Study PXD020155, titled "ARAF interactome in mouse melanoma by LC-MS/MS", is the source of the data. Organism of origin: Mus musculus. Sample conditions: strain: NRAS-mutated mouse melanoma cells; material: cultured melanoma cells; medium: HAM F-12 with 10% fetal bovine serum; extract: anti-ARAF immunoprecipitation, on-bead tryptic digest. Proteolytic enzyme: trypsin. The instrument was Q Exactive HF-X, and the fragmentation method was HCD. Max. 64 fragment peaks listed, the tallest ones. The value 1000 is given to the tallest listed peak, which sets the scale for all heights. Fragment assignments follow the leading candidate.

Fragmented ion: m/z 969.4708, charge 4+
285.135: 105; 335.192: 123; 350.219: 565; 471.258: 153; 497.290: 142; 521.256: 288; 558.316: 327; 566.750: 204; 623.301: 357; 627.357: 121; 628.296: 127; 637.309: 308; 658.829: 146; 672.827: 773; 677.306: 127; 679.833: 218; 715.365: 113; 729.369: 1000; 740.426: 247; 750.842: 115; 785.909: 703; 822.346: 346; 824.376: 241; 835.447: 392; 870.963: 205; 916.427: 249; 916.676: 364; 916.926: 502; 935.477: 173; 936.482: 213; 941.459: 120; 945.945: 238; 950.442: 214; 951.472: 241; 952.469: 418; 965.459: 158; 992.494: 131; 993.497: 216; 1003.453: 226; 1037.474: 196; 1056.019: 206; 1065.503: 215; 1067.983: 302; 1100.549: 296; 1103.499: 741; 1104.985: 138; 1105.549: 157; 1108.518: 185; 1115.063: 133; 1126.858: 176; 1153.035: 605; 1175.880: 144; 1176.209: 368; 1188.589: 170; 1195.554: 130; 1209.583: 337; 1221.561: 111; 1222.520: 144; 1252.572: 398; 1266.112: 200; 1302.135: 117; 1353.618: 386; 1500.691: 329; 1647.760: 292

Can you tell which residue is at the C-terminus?
Lysine, i.e. K.

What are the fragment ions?
* 335.192 = y3 +STK
* 521.256 = y5 +GE
* 822.346 = y8 +GED
* 950.442 = y9 +K
* 1037.474 = y10 +S
* 1108.518 = y11 +A
* 1195.554 = y12 +S
* 1252.572 = y13 +G
* 1353.618 = y14 +T
* 677.306 = y14^2
* 1500.691 = y15 +F
* 750.842 = y15^2
* 1647.760 = y16 +F
* 824.376 = y16^2
* 945.945 = y19^2 +GSV
* 1003.453 = y20^2 +D
* 1067.983 = y21^2 +E
* 1103.499 = y22^2 +A
* 1153.035 = y23^2 +V
* 1209.583 = y24^2 +L
* 1266.112 = y25^2 +L
* 1126.858 = y34^3
* 1175.880 = y35^3 +F
* 1221.561 = y36^3 +H
* 916.427 = y36^4
* 350.219 = b3 +IVH
* 497.290 = b4 +F
* 992.494 = b9
* 637.309 = b12^2 +GSH
* 672.827 = b13^2 +A
* 729.369 = b14^2 +L
* 785.909 = b15^2 +L
* 835.447 = b16^2 +V
* 870.963 = b17^2 +A
* 935.477 = b18^2 +E
* 628.296 = b12-H2O^2
* 1056.019 = b21-H2O^2
* 1105.549 = b22-H2O^2
* 285.135 = internal-HF
* 916.676 = y36^4 13C
* 916.926 = y36^4 13C2
* 1176.209 = y35^3 13C

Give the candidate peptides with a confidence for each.
  IVHFSVGHDGSHALLVAEDGSVFFTGSASKGEDGESTK, 0.99